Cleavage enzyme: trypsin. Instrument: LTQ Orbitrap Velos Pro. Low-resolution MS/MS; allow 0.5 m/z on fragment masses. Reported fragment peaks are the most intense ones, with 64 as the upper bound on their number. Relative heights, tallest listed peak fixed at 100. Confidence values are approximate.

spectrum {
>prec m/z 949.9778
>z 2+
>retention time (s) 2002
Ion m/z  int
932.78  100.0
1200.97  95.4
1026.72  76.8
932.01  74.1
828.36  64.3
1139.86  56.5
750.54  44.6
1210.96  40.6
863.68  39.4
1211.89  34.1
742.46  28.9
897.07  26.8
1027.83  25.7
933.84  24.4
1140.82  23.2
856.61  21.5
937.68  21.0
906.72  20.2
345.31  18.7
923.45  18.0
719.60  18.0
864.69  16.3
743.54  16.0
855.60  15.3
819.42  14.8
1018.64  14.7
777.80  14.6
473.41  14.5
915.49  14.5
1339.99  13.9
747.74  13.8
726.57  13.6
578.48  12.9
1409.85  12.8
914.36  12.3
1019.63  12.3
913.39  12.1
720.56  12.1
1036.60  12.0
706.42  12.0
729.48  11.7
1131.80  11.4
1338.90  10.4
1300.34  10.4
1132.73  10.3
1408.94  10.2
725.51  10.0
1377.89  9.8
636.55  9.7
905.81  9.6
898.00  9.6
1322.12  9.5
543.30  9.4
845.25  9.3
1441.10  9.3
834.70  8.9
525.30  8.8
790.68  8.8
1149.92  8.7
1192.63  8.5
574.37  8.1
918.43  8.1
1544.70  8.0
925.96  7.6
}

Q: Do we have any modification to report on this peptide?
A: No modifications to list.

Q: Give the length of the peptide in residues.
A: 16 amino acid residues.

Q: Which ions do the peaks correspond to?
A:
mz,ion
345.31,y3 +PTK
473.41,y4 +K
636.55,y5 +Y
750.54,y6 +N
863.68,y7 +I
1026.72,y8 +Y
1139.86,y9 +L
1210.96,y10 +A
1338.90,y11 +Q
777.80,y13(2+) +NT
828.36,y14(2+) +T
1036.60,b9
543.30,b5-18
742.46,b7-18
855.60,b8-18
856.61,b8-17
1018.64,b9-18
1409.85,b12-17
743.54,b7-18 M+1
864.69,y7 M+1
1027.83,y8 M+1
1140.82,y9 M+1
1211.89,y10 M+1

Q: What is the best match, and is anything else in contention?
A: {"EDTNTQALYINYKPTK": "99%"}

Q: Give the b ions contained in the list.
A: b9.